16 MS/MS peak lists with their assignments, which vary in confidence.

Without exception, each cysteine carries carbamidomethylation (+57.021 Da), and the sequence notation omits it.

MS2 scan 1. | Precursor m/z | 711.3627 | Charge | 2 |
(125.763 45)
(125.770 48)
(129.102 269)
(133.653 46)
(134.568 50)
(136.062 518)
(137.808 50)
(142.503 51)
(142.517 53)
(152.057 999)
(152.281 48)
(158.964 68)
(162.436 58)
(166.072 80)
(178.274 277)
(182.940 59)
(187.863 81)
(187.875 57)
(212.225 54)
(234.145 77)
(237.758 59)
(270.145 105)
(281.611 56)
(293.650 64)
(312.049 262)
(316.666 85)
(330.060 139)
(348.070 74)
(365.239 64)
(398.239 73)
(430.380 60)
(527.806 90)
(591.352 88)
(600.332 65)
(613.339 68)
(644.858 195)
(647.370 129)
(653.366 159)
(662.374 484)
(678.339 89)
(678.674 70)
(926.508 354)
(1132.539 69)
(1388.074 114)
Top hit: no reliable match

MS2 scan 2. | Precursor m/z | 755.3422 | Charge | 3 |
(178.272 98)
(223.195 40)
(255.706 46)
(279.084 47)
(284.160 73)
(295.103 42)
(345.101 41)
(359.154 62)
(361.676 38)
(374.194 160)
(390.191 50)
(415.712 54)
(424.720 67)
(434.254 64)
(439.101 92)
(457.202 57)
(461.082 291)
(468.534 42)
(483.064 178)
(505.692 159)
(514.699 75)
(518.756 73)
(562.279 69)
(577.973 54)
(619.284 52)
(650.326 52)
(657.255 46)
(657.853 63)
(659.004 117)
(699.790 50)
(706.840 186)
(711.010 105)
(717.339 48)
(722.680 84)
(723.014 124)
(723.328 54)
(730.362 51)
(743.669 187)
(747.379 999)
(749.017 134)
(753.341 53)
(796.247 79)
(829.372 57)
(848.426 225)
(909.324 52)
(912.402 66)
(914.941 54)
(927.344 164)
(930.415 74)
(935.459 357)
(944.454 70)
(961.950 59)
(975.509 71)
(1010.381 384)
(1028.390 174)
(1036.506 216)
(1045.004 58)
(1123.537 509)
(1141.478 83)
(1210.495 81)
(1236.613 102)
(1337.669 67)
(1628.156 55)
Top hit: DKDS(ph)NSSITISTSTPSEMRK (fair); alternatively DKDSNS(ph)SITISTSTPSEMRK (speculative); alternatively DKDSNSS(ph)ITISTSTPSEMRK (speculative)
The fragments leave the site open.
Marked peaks for the first candidate: b3 = 359.15 | y6^2+ = 374.19 | y7-H2O^2+ = 415.71 | y7^2+ = 424.72 | y3 = 434.25 | b9-H2O^2+ = 505.69 | b9^2+ = 514.70 | y9^2+ = 518.76 | y10^2+ = 562.28 | y5 = 650.33 | b13-H2O^2+ = 699.79 | precursor-H3PO4^3+ = 722.68 | precursor-H3PO4^3+ isotope = 723.01 | y6 = 747.38 | b7-H2O = 796.25 | b8-H3PO4 = 829.37 | y7 = 848.43 | b8 = 927.34 | b9-H3PO4 = 930.42 | y8 = 935.46 | y18-H3PO4^2+ = 961.95 | b9-H2O = 1010.38 | b9 = 1028.39 | y9 = 1036.51 | y10 = 1123.54 | b10 = 1141.48 | b11-H2O = 1210.50 | y11 = 1236.61 | y12 = 1337.67

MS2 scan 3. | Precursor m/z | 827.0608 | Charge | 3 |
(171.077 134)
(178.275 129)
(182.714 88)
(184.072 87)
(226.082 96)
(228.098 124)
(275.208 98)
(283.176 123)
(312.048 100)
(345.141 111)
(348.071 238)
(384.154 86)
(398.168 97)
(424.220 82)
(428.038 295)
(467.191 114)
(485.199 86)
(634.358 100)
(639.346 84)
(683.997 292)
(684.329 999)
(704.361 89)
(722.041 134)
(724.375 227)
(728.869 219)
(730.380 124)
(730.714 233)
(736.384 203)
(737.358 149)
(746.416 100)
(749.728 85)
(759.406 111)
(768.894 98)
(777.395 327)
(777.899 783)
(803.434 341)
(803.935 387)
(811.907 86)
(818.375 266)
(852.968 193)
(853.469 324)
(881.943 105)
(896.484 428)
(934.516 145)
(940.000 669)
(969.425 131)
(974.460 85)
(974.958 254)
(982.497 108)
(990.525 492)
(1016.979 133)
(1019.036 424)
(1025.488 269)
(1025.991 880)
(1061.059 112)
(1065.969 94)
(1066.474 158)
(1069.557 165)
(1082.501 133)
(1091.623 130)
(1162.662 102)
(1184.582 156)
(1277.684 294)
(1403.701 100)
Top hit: S(ph)SSTGTSSVNTIDATLSRPNYIK (fair); alternatively SS(ph)STGTSSVNTIDATLSRPNYIK (speculative); alternatively SSS(ph)TGTSSVNTIDATLSRPNYIK (speculative)
The fragments leave the site open.
Marked peaks for the first candidate: b4-H3PO4 = 345.14 | y5 = 634.36 | y11^2+ = 639.35 | y13^2+ = 746.42 | y14^2+ = 803.43 | y14^2+ isotope = 803.94 | y15^2+ = 852.97 | y15^2+ isotope = 853.47 | y16^2+ = 896.48 | y17^2+ = 940.00 | y18^2+ = 990.53 | y19^2+ = 1019.04 | y20^2+ = 1069.56 | y9 = 1091.62 | y10 = 1162.66 | y11 = 1277.68

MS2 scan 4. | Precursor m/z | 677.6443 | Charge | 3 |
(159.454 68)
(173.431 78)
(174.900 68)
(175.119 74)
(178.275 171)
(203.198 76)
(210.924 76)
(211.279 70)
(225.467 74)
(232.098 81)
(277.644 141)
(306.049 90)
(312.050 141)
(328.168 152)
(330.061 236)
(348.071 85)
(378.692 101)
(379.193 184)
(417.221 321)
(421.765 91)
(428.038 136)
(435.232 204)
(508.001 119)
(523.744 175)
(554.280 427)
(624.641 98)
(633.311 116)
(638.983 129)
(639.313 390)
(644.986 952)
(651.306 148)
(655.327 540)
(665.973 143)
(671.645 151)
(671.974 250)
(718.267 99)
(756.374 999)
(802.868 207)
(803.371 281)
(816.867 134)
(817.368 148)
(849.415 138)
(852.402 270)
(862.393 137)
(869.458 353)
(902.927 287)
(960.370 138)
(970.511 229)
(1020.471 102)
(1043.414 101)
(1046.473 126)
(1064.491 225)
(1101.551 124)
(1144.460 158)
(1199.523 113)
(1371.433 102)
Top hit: KTVS(ph)FSDDTTLTTHQNR (tentative); alternatively KTVSFS(ph)DDTTLTTHQNR (speculative)
The fragments leave the site open.
Marked peaks for the first candidate: y1 = 175.12 | y4^2+ = 277.64 | y5^2+ = 328.17 | y6^2+ = 378.69 | y3 = 417.22 | y7^2+ = 435.23 | y4 = 554.28 | precursor-H3PO4^3+ = 644.99 | y11^2+ = 651.31 | y5 = 655.33 | precursor-H2O^3+ = 671.65 | precursor-NH3^3+ = 671.97 | y6 = 756.37 | y14-H3PO4^2+ = 802.87 | y14-H3PO4^2+ isotope = 803.37 | b8-H3PO4 = 862.39 | y7 = 869.46 | y16-H3PO4^2+ = 902.93 | b8 = 960.37 | y8 = 970.51 | b9-H2O = 1043.41 | b10-H3PO4 = 1064.49 | b10-H2O = 1144.46

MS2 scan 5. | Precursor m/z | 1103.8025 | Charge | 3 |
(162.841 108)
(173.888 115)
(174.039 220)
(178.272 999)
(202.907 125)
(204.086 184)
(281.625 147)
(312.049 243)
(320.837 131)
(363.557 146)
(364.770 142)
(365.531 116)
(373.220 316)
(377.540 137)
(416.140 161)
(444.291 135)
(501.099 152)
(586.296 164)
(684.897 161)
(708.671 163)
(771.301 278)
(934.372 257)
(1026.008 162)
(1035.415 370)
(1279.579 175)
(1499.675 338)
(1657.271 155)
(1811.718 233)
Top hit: unassigned

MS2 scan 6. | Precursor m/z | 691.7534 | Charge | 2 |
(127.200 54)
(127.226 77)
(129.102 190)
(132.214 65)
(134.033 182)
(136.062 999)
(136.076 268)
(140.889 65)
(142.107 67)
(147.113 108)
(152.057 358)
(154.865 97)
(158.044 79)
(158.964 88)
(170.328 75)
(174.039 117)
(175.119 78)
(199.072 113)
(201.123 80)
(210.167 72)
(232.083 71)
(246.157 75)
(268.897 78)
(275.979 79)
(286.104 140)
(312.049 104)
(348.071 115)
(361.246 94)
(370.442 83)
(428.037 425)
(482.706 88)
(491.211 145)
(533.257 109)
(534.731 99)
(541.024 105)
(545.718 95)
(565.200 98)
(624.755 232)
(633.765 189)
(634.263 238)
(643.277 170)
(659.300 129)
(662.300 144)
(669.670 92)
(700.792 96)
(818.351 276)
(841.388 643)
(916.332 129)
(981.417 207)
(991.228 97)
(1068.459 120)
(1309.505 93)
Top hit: ESSYS(ph)SEEQEK (fair); alternatively ESSYSS(ph)EEQEK (speculative)
The fragments leave the site open.
Marked peaks for the first candidate: y1-H2O = 129.10 | imm Y = 136.08 | y1 = 147.11 | b2-H2O = 199.07 | b3-H2O = 286.10 | y8-H3PO4^2+ = 491.21 | y4 = 533.26 | y9-H3PO4^2+ = 534.73 | y5 = 662.30 | y7-H3PO4 = 818.35 | y7 = 916.33 | y8-H3PO4 = 981.42 | y9-H3PO4 = 1068.46

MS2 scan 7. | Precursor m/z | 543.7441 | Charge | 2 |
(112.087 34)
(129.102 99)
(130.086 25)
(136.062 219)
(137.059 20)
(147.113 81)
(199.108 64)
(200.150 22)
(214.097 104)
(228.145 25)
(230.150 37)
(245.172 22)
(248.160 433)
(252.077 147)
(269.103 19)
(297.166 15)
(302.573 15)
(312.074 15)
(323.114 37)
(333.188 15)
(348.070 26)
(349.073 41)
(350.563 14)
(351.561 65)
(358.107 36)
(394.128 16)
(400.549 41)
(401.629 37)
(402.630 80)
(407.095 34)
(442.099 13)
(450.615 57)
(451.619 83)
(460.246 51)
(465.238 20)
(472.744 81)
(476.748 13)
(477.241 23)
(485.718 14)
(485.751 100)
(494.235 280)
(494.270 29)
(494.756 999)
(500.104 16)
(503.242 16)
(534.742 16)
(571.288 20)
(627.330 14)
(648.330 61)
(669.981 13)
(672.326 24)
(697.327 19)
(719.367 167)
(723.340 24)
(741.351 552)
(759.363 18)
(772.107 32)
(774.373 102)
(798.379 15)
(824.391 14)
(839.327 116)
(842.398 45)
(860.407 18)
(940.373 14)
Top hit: not identified

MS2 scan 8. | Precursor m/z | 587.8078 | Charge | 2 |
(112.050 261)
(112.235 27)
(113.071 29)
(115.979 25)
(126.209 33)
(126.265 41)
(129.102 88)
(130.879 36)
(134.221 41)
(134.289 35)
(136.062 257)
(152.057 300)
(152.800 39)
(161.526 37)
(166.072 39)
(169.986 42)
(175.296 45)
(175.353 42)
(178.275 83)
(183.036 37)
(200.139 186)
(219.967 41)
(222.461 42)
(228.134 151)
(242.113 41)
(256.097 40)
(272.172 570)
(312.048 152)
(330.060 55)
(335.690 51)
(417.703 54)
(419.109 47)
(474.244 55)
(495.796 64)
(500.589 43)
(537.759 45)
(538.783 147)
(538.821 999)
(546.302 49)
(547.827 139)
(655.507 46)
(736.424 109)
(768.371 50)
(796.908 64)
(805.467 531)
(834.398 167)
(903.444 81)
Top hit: unidentified

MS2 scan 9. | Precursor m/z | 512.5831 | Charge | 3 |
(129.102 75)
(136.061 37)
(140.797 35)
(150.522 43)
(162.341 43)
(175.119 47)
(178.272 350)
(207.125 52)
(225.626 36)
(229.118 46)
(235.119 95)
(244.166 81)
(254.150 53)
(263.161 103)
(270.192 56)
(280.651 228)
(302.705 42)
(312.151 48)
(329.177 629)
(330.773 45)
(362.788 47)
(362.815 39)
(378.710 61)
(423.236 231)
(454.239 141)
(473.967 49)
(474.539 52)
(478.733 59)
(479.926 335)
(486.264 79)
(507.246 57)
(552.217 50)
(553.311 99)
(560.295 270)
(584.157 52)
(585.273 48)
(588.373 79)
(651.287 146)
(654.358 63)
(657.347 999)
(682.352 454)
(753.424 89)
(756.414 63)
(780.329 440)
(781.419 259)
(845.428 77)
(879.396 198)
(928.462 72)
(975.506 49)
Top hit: RIS(ph)DVEVPHFTR (firm)
Mods: phosphorylation on S3
Matched intensity: 72%
Bonds covered: 8 of 11
Marked peaks: y1 = 175.12 | internal PH-CO = 207.13 | internal VE = 229.12 | internal PH = 235.12 | b2 = 270.19 | y4^2+ = 280.65 | y5^2+ = 329.18 | y6^2+ = 378.71 | y3 = 423.24 | b4-H3PO4 = 454.24 | precursor-H3PO4^3+ = 479.93 | b4 = 552.22 | b5-H3PO4 = 553.31 | y4 = 560.30 | b5 = 651.29 | y5 = 657.35 | b6-H3PO4 = 682.35 | y6 = 756.41 | b6 = 780.33 | b7-H3PO4 = 781.42 | b7 = 879.40

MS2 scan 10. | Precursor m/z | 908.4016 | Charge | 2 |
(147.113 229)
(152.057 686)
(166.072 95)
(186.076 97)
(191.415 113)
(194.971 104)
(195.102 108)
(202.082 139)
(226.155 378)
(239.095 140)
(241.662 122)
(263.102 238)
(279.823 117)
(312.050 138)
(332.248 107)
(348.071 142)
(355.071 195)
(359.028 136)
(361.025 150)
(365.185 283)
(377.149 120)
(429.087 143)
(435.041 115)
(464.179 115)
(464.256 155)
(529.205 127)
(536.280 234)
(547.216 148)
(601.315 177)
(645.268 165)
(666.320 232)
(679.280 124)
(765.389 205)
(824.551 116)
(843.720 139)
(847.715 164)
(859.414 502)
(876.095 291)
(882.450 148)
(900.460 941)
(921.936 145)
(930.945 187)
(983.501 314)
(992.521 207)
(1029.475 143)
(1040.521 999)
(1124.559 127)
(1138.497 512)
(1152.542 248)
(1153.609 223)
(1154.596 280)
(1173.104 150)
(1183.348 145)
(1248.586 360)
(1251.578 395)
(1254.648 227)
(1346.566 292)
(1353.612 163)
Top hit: FDNSTLGT(ph)PTTHVSMK (firm)
Mods: phosphorylation on T8
Matched intensity: 48%
Bonds covered: 10 of 15
Marked peaks: y1 = 147.11 | internal NS = 202.08 | b2 = 263.10 | y3 = 365.19 | b3 = 377.15 | b4 = 464.18 | y4 = 464.26 | internal PTTHV = 536.28 | b5-H2O = 547.22 | y5 = 601.32 | precursor-H3PO4^2+ = 859.41 | y8-H2O = 882.45 | y8 = 900.46 | y9-H3PO4 = 983.50 | y10-H3PO4 = 1040.52 | y10 = 1138.50 | y11-H3PO4 = 1153.61 | y11-H3PO4 isotope = 1154.60 | y11 = 1251.58 | y12-H3PO4 = 1254.65

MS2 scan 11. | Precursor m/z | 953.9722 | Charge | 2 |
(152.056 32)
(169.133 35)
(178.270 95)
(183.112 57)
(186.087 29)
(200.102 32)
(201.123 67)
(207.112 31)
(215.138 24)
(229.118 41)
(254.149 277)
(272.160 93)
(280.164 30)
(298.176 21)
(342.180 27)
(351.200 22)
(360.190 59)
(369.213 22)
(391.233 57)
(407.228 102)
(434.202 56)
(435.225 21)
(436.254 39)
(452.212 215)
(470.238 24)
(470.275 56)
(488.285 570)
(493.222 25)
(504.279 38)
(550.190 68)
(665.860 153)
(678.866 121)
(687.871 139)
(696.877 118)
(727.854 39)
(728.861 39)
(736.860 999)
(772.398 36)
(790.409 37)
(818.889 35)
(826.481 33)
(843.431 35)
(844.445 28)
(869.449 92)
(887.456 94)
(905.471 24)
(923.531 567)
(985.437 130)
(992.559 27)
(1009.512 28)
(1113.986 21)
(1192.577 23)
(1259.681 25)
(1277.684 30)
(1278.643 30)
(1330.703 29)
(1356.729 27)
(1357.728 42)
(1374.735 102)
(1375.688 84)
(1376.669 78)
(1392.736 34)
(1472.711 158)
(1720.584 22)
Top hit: LSAYPPSTS(ph)PPLQPPFK (good); alternatively LSAYPPS(ph)TSPPLQPPFK (speculative); alternatively LSAYPPST(ph)SPPLQPPFK (speculative)
The fragments leave the site open.
Mods: phosphorylation on S9
Matched intensity: 62%
Bonds covered: 7 of 16
Marked peaks for the first candidate: b2-H2O = 183.11 | b2 = 201.12 | b3-H2O = 254.15 | b3 = 272.16 | internal PPF = 342.18 | y3 = 391.23 | a4 = 407.23 | b4 = 435.23 | internal PPLQ = 436.25 | internal QPPF = 470.24 | y4-H2O = 470.28 | y4 = 488.29 | internal PPSTS(ph) = 550.19 | y13-H3PO4^2+ = 687.87 | y13-H2O^2+ = 727.85 | y13^2+ = 736.86 | y7 = 826.48 | y8 = 923.53 | y9-H3PO4 = 992.56 | y12-H3PO4 = 1277.68 | y13-H3PO4 = 1374.74 | y13 = 1472.71

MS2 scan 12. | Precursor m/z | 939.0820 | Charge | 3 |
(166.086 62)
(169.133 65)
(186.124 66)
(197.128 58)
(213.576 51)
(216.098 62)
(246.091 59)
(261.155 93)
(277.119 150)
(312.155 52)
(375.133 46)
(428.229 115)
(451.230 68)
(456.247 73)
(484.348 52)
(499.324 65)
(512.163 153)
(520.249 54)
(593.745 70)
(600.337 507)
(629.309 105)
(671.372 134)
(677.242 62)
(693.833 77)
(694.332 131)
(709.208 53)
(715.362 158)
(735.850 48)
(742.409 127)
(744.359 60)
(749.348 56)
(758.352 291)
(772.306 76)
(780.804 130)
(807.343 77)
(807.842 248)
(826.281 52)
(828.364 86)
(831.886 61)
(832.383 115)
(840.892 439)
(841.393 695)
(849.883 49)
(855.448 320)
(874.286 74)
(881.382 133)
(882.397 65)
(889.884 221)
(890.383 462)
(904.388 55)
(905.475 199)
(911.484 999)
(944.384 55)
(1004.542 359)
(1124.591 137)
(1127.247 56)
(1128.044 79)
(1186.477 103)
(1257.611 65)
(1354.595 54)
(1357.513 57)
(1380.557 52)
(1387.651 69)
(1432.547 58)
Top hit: none found

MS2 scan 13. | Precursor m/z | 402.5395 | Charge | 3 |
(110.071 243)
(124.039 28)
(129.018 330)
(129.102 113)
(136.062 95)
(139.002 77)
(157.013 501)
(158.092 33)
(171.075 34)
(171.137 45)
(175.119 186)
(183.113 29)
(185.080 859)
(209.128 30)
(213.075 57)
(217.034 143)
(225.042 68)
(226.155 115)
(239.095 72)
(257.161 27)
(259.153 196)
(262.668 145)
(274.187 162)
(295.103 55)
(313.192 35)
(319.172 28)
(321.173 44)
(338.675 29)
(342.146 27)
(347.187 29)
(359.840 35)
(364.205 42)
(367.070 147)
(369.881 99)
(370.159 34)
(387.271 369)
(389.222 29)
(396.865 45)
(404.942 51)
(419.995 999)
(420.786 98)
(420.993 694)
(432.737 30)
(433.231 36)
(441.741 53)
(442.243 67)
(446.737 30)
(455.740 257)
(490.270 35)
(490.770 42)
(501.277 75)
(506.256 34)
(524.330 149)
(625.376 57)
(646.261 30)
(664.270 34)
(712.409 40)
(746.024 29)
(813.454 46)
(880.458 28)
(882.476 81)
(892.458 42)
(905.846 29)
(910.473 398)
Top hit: KPS(ph)TSTHLVR (good)
Mods: phosphorylation on S3
Matched intensity: 25%
Bonds covered: 9 of 9
Marked peaks: imm H = 110.07 | y1-NH3 = 158.09 | y1 = 175.12 | b2-NH3 = 209.13 | b2 = 226.16 | y2-NH3 = 257.16 | y4^2+ = 262.67 | y2 = 274.19 | y5^2+ = 313.19 | y9^3+ = 359.84 | precursor-H3PO4^3+ = 369.88 | y3 = 387.27 | precursor-NH3^3+ = 396.87 | y8-H3PO4^2+ = 441.74 | y9-H3PO4^2+ = 490.27 | y9-H3PO4^2+ isotope = 490.77 | y4 = 524.33 | y5 = 625.38 | b6-H2O = 664.27 | y6 = 712.41 | y7 = 813.45 | y8-H3PO4 = 882.48

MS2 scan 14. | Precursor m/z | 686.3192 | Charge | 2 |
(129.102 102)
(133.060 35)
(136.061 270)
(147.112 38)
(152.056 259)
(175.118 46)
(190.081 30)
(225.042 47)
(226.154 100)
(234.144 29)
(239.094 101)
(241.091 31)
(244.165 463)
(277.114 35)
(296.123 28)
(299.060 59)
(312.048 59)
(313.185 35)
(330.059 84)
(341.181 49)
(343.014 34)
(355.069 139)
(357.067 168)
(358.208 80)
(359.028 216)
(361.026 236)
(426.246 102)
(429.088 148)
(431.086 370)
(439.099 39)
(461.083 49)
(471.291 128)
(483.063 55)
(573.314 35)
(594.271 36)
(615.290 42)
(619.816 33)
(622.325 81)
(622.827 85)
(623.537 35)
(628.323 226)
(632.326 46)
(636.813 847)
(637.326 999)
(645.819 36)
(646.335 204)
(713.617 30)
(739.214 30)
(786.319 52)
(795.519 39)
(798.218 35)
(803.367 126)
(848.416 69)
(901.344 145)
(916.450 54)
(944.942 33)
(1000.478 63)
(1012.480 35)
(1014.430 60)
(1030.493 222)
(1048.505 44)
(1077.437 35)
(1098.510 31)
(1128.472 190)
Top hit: RVS(ph)TFDDLNPK (tentative); alternatively RVST(ph)FDDLNPK (speculative)
The fragments leave the site open.
Marked peaks for the first candidate: y1-H2O = 129.10 | y1 = 147.11 | y2-H2O = 226.15 | y2 = 244.17 | y3-NH3 = 341.18 | y3 = 358.21 | b4-H3PO4 = 426.25 | y4 = 471.29 | b5-H3PO4 = 573.31 | precursor-H3PO4^2+ = 637.33 | b6 = 786.32 | b7-H3PO4 = 803.37 | y7 = 848.42 | b7 = 901.34 | b8-H3PO4 = 916.45 | b8 = 1014.43 | b9-H3PO4 = 1030.49 | b9 = 1128.47

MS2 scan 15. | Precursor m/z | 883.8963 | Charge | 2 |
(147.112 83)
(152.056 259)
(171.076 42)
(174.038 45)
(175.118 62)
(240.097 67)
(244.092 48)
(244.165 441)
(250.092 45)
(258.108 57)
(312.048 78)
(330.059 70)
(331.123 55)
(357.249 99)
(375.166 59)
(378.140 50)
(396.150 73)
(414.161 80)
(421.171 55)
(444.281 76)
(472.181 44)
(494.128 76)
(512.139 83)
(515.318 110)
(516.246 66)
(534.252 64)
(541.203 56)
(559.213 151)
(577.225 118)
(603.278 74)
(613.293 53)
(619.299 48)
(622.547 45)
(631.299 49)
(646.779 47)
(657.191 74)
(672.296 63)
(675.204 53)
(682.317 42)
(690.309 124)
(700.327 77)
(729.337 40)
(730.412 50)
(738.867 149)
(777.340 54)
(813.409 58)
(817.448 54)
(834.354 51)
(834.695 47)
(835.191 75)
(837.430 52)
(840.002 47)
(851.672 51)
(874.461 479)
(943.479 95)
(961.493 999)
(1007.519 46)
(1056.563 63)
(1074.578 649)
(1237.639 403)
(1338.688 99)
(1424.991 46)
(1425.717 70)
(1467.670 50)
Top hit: S(ph)SSSTYLSGSSQASLPK (tentative); alternatively SS(ph)SSTYLSGSSQASLPK (speculative); alternatively SSS(ph)STYLSGSSQASLPK (speculative)
The fragments leave the site open.
Marked peaks for the first candidate: y1 = 147.11 | b3-H3PO4 = 244.09 | y2 = 244.17 | b4-H3PO4 = 331.12 | y3 = 357.25 | y4 = 444.28 | b5-H2O = 512.14 | y5 = 515.32 | b6-H2O = 675.20 | y7 = 730.41 | y9 = 874.46 | y10-H2O = 943.48 | y10 = 961.49 | y11-H2O = 1056.56 | y11 = 1074.58 | y12 = 1237.64 | y13 = 1338.69 | y14 = 1425.72

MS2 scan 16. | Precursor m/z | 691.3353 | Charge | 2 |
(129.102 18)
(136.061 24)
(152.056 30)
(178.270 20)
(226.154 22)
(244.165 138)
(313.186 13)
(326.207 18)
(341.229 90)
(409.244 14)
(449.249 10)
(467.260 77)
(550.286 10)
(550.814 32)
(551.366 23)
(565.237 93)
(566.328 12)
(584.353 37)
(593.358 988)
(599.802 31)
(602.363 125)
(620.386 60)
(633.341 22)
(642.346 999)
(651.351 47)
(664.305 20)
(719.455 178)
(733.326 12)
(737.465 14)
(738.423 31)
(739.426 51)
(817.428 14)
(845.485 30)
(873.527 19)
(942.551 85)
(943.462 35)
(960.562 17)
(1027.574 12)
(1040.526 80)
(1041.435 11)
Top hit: IARPLS(ph)VPGS(ph)PK (firm)
Mods: phosphorylation on S6 and phosphorylation on S10
Matched intensity: 54%
Bonds covered: 5 of 11
Marked peaks: y1-H2O = 129.10 | y2-H2O = 226.15 | y2 = 244.17 | y3-H3PO4 = 313.19 | b3 = 341.23 | y5-H3PO4 = 467.26 | y10-H3PO4^2+ = 550.29 | b5 = 551.37 | y5 = 565.24 | y6-H3PO4 = 566.33 | b6-H3PO4 = 620.39 | precursor-H3PO4^2+ = 642.35 | y6 = 664.31 | b7-H3PO4 = 719.46 | y7-H3PO4 = 733.33 | b7 = 817.43 | b9-H3PO4 = 873.53 | y9-H3PO4 = 943.46 | b10-H3PO4 = 1040.53 | y9 = 1041.44

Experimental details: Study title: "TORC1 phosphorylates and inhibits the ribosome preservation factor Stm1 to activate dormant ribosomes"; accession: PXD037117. Organisms in this study: Saccharomyces cerevisiae and Homo sapiens. Instrument of acquisition: Orbitrap Fusion Lumos.